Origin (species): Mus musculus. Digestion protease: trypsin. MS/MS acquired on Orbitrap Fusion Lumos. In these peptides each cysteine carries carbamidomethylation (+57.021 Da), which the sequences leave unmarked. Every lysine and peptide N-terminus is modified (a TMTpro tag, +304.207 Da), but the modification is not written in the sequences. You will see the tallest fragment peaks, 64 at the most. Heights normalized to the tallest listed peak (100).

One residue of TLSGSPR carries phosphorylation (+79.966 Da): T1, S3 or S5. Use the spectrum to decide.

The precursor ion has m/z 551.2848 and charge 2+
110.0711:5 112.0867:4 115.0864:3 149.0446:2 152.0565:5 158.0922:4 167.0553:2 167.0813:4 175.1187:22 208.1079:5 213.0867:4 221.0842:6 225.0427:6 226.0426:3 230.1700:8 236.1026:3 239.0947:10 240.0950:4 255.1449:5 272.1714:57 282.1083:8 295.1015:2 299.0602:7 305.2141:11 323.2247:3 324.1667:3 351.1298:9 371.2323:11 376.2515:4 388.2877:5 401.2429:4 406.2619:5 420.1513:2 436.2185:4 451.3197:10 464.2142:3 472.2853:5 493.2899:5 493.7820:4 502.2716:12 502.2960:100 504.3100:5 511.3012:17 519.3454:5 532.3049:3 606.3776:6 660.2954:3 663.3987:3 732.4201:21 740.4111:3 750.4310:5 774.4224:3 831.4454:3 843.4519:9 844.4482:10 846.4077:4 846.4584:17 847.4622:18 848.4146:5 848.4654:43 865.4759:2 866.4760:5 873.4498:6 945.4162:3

Ion(s) b3 at 606.3776 and b4 at 663.3987: match for S5, no match for S3. Take b1 at 406.2619, b2 at 519.3454 and b3 at 606.3776: this evidence fits S5 and not T1. The peptide is TLSGS(+79.97)PR, with the modification on S5.

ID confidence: 0.95
Could also be: STIGS(+79.97)PR (0.05)
Ions assigned (top candidate): 112.0867 R-17 immonium | 158.0922 y1-17 | 175.1187 y1 | 255.1449 y2-17 | 272.1714 y2 | 305.2141 tag ion | 406.2619 b1 | 502.2960 precursor-98^2+ | 519.3454 b2 | 606.3776 b3 | 663.3987 b4 | 732.4201 b5-98